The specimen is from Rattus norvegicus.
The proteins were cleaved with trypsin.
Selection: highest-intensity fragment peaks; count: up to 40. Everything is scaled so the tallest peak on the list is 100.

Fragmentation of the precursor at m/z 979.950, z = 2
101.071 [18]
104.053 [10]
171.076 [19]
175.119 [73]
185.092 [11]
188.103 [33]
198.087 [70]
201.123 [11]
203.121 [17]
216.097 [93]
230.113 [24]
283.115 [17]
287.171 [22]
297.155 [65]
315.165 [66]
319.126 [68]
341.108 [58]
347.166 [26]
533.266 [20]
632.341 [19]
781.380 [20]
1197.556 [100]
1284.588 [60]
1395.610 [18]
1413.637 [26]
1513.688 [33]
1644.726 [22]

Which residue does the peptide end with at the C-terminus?
Arginine [R].

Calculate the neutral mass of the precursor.
In daltons, 1957.885, from (m/z − 1.00728) × 2.

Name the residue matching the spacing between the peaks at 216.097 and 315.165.
They sit 99.068 apart, and that matches valine (V) (residue mass 99.068).

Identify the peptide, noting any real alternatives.
NTVMTQSPTSMFTSVGDR
Probability: 99%

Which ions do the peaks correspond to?
101.071 immonium Q, 104.053 immonium M, 175.119 y_1, 185.092 SP internal, 188.103 a_2, 198.087 b_2-H2O, 201.123 TV internal, 216.097 b_2, 230.113 TQ internal, 287.171 a_3, 297.155 b_3-H2O, 315.165 b_3, 347.166 y_3, 533.266 y_5, 781.380 y_7, 1197.556 y_11, 1284.588 y_12, 1395.610 y_13-NH3, 1644.726 y_15

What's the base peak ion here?
At m/z 1197.556 the ion is y_11, which denotes the last 11 residues (PTSMFTSVGDR), charge 1+.

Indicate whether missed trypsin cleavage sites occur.
No missed cleavages.

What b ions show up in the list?
b2 and b3.

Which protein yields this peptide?
Ig-like domain-containing protein (A0ABK0LT99), residues 1 to 18 (shared; other genes: 1).